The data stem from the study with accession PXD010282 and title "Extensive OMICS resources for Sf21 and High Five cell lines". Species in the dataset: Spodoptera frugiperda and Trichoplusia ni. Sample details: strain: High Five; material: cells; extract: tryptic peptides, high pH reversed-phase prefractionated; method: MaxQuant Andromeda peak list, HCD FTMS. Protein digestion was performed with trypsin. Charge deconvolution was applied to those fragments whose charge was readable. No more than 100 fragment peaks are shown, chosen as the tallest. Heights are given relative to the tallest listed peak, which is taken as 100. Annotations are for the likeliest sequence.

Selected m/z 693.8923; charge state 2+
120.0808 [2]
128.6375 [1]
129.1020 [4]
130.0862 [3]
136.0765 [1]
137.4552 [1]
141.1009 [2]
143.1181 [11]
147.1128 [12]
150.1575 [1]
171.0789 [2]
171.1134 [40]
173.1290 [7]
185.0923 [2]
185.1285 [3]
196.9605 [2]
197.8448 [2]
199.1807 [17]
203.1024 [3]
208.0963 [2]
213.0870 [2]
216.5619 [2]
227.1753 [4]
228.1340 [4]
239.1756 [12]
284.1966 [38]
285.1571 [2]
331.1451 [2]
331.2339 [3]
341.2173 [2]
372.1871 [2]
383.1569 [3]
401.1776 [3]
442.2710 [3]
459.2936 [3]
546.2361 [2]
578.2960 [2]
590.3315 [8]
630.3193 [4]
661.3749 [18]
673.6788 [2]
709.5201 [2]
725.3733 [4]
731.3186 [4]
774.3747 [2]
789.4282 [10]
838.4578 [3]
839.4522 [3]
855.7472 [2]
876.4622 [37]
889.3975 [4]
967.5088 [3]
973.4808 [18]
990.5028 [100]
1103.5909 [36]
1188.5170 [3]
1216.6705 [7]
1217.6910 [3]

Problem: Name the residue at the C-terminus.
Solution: K = lysine.

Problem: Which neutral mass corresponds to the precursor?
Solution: 1385.770 Da. Working: subtract the proton mass 1.00728 from the m/z, then multiply by 2.

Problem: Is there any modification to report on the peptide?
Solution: None.

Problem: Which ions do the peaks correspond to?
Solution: 147.1128 is y1+ +K, 331.2339 is y3+ +AL, 459.2936 is y4+ +Q, 590.3315 is y5+ +M, 661.3749 is y6+ +A, 789.4282 is y7+ +Q, 876.4622 is y8+ +S, 990.5028 is y9+ +N, 1103.5909 is y10+ +I, 1216.6705 is y11+ +L, 171.1134 is b2+ +VA, 284.1966 is b3+ +L, 129.1020 is y1-H2O+, 130.0862 is y1-NH3+, 973.4808 is y9-NH3+, 143.1181 is a2+, 185.1285 is AL internal, 199.1807 is LI-CO internal, 227.1753 is LI internal, 228.1340 is IN internal, 331.1451 is QAM internal, 341.2173 is LIN internal, 401.1776 is NSQA internal

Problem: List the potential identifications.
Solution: VALINSQAMQALK (prob. 99%)